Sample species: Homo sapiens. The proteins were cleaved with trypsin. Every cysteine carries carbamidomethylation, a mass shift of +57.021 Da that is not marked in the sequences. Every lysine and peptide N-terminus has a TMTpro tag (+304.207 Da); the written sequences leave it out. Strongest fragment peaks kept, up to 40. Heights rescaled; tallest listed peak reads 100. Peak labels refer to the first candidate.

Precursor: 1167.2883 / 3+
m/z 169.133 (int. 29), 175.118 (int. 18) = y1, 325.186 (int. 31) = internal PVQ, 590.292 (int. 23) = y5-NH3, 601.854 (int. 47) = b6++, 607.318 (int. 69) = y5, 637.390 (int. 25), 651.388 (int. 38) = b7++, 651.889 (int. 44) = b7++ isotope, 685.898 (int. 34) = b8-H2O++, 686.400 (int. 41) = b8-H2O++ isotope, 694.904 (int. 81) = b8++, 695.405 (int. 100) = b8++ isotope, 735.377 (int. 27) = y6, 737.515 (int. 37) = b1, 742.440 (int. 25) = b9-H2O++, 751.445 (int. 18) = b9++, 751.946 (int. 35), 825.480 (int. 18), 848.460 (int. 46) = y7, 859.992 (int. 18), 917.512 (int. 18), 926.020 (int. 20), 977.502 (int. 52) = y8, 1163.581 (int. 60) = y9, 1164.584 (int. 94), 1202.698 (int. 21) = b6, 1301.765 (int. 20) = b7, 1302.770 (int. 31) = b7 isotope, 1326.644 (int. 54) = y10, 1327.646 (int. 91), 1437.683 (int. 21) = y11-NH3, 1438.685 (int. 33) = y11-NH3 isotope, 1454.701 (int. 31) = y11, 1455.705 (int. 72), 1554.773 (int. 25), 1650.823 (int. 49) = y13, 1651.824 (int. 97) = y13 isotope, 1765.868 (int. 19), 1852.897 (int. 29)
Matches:
1. KASYSGVSLFSNPVQYWEIQPSTFR [99%]
Modified residues: only the fixed ones
Molecular formula: C150[13C]14H245N35[15N]4O45
Calculated mass: 3498.8433 Da
Share of listed intensity explained: 70%
Bonds covered: 14 of 24
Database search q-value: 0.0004
Protein's organism: Homo sapiens
Order not fixed by the main ion series: A2-G6, F10-N12, P13-V14, P21-F24